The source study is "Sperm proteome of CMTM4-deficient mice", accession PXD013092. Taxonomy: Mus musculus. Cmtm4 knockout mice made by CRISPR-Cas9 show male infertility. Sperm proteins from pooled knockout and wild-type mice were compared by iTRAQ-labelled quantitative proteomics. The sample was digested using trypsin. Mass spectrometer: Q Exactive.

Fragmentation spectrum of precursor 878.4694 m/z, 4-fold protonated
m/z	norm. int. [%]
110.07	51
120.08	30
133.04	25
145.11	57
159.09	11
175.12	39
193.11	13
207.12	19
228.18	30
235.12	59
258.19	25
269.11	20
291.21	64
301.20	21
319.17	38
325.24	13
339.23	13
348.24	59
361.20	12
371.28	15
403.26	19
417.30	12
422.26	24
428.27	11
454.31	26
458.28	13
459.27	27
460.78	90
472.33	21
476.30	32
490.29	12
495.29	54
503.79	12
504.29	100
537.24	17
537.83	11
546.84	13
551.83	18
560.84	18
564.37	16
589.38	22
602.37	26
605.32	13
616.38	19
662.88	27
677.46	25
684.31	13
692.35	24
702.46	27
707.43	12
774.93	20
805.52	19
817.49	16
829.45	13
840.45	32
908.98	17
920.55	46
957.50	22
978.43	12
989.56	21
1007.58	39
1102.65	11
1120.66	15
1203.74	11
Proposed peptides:
1. (+144.10)-K(+144.10)FIQDSIFGLC(+57.02)PHMTEDNK(+144.10)DLIQGK(+144.10), 0.99
Modifications: an iTRAQ 4-plex tag on the N-terminus, an iTRAQ 4-plex tag on K1, carbamidomethylation on C11, an iTRAQ 4-plex tag on K19 and an iTRAQ 4-plex tag on K25; Chemical formula: C145[13C]12H252N38[15N]4O44S2; Monoisotopic mass: 3509.8498 Da; Precursor error: -0.4 ppm; Explained intensity: 72%; Backbone bonds with an ion: 19 of 24; Species: Mus musculus; Residues the ladder does not order: F8-G9, L10-C11, T15-D17, N18-K19
Matched peaks:
110.07  Imm-H
120.08  Imm-F
133.04  Imm-C(cam)
145.11  cleaved tag
207.12  internal PH-CO
235.12  internal PH
269.11  internal HM
291.21  y1
339.23  b3^2
348.24  y2
403.26  b4^2
417.30  b1
458.28  y3-H2O
459.27  y3-NH3
460.78  b5^2
476.30  y3
495.29  b6-H2O^2
504.29  b6^2
551.83  b7-H2O^2
560.84  b7^2
564.37  b2
589.38  y4
602.37  y8^2
662.88  b9^2
677.46  b3
702.46  y5
774.93  y11^2
805.52  b4
817.49  y6
840.45  y12^2
908.98  y13^2
920.55  b5
957.50  y14^2
989.56  b6-H2O
1007.58  b6
1102.65  b7-H2O
1120.66  b7
1203.74  y8